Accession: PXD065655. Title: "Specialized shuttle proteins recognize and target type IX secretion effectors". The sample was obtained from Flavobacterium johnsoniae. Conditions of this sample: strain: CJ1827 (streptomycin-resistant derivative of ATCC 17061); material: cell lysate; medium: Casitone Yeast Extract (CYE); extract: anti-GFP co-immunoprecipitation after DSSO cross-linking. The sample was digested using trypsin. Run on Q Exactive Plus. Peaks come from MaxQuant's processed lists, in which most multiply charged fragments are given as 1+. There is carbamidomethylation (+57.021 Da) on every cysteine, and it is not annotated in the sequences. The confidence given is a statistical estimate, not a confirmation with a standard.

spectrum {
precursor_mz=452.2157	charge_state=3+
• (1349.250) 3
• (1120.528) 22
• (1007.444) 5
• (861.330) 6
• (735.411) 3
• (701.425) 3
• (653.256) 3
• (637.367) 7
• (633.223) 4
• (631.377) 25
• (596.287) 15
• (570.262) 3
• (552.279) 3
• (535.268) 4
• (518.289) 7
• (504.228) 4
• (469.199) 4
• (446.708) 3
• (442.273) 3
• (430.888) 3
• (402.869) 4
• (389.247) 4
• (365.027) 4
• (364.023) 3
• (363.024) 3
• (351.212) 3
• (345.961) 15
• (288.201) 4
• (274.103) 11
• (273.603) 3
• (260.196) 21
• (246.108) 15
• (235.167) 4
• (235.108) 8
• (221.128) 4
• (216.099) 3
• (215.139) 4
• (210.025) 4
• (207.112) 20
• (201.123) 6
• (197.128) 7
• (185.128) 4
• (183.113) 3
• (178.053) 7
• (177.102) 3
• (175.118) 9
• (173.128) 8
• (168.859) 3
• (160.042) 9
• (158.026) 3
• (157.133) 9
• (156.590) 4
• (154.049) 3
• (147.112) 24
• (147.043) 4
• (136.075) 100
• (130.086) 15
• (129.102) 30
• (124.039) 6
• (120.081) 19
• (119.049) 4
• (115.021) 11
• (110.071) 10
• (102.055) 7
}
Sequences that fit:
#1 YALDNCKDDLK, 0.99
PTMs: only the fixed ones
Calculated mass: 1353.6235 Da
Precursor mass error: +1.3 ppm
Species: Flavobacterium johnsoniae
Neutral mass: 1353.625 Da
Residues whose order the peaks leave open: N5-D9
Fragment matches: 147.112 [y1 +K], 260.196 [y2 +L], 446.708 [y7²⁺], 1007.444 [y8 +D], 504.228 [y8²⁺], 1120.528 [y9 +L], 596.287 [y10²⁺ +A], 235.108 [b2 +YA], 129.102 [y1-H2O], 130.086 [y1-NH3], 207.112 [a2], 157.133 [internal-AL-CO], 185.128 [internal-AL], 136.075 [imm(Y)]